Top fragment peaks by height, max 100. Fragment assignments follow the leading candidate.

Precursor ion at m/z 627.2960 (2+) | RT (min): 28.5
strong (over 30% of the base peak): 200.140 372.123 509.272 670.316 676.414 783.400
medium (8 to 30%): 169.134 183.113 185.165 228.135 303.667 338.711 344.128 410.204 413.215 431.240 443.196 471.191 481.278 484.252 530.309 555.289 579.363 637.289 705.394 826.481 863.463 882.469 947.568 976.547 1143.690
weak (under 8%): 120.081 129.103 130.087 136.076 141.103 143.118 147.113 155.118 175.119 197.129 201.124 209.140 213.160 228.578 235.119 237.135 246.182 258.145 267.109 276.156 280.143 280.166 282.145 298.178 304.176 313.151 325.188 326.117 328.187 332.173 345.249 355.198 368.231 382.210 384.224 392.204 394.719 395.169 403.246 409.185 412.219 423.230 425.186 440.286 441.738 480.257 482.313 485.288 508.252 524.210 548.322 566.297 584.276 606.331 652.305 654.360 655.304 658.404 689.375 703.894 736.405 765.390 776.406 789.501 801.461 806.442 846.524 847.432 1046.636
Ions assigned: y1+ 147.113, y2+ 276.156, y3+ 413.215, y4+ 484.252, y5+ 555.289, y6+ 670.316, y7+ 783.400, y7++ 392.204, y8+ 882.469, y8++ 441.738, b3+ 372.123, b4+ 471.191, b5+ 584.276, y1-H2O+ 129.103, y1-NH3+ 130.087, y2-H2O+ 258.145, y6-H2O+ 652.305, y7-H2O+ 765.390, a3+ 344.128, a4+ 443.196, int AAH 280.143, int DLV 328.187, int DAAH 395.169, int AAHE 409.185
Putative peptide: C[Pyro-carbamidomethyl]DLVLDAAHEK
Confidence: 0.70

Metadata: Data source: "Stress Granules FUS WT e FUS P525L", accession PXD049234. Source organism: Homo sapiens. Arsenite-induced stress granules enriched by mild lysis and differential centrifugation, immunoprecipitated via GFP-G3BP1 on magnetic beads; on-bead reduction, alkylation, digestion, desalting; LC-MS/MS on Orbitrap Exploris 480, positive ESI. Sample conditions: material: stress granule immunoprecipitate; genotype: FUS P525L; treatment: anti-GFP pull-down (GFP-G3BP1); stress: sodium arsenite 0.5 mM. The protease used was trypsin. Fragmentation was carried out by HCD, with Orbitrap Exploris 480 as the instrument.